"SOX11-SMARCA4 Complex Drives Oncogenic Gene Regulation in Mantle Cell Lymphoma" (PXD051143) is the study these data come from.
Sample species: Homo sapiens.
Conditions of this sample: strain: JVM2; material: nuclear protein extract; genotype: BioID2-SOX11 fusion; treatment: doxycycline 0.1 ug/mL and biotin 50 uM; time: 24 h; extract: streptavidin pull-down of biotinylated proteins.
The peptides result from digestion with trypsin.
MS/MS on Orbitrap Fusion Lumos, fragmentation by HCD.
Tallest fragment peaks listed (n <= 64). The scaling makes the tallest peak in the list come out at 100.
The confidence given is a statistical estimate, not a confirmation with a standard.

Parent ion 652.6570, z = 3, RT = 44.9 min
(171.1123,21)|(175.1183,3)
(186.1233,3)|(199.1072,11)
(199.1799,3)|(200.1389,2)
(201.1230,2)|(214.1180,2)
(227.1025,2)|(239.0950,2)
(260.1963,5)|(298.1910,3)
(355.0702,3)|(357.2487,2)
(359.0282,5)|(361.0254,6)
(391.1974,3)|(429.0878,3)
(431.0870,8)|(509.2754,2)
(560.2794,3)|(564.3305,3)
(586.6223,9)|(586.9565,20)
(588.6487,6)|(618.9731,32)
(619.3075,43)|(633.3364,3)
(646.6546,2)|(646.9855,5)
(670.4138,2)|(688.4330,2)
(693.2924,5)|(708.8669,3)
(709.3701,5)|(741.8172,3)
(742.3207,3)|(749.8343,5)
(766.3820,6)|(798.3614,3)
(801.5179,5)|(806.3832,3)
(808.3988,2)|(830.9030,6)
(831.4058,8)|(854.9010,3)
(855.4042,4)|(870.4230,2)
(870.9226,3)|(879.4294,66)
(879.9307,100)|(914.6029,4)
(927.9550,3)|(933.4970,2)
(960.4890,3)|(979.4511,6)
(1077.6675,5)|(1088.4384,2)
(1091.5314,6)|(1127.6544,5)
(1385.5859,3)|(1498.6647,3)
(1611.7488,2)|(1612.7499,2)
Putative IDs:
1. TPPEDC(cam)EGPFRPAEILK [firm, 99%]
Mods: carbamidomethylation on C6 | Elemental formula: C86H134N22O28S | Intensity explained: 68% | Backbone bonds with an ion: 8 of 16 | Source protein: Nuclear pore complex protein Nup153 (NUP153, P49790) | Location: 588-604 | Order not shown by the fragments: C6-E7, G8-R11, P12-I15, L16-K17
Peak assignments:
mz,ion
171.1123,a(2)
199.1072,b(2)
260.1963,y(2)
564.3305,y(10)(2+)
586.6223,y(15)(3+)
618.9731,y(16)(3+)
619.3075,y(16)(3+) iso1
646.6546,precursor-18(3+)
646.9855,precursor-17(3+)
670.4138,y(6)
708.8669,y(12)(2+)
709.3701,y(12)(2+) iso1
766.3820,y(13)(2+)
830.9030,y(14)(2+)
831.4058,y(14)(2+) iso1
870.4230,y(15)-18(2+)
870.9226,y(15)-17(2+)
879.4294,y(15)(2+)
879.9307,y(15)(2+) iso1
927.9550,y(16)(2+)
1127.6544,y(10)